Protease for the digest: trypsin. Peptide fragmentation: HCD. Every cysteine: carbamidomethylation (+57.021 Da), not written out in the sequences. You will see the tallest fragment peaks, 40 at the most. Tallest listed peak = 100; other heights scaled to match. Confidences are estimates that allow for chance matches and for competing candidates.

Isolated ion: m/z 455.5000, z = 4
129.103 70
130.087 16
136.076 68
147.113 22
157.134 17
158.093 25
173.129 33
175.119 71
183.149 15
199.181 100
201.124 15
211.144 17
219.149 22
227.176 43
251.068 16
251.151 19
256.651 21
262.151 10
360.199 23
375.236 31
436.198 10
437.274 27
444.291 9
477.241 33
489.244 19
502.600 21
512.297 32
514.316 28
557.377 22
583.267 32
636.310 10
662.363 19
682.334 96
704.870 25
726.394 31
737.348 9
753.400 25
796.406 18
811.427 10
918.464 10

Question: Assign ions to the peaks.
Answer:
- y1, 175.119
- y2, 262.151
- y3, 375.236
- y4, 512.297
- y4^2, 256.651
- y11^2, 704.870
- y12^2, 753.400
- y12^3, 502.600
- b2, 227.176
- y1-NH3, 158.093
- a2, 199.181
- LS-CO internal, 173.129
- LS internal, 201.124
- HL internal, 251.151
- Imm-Y, 136.076

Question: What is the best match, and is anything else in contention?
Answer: LLSPTERLYAYHLSR - high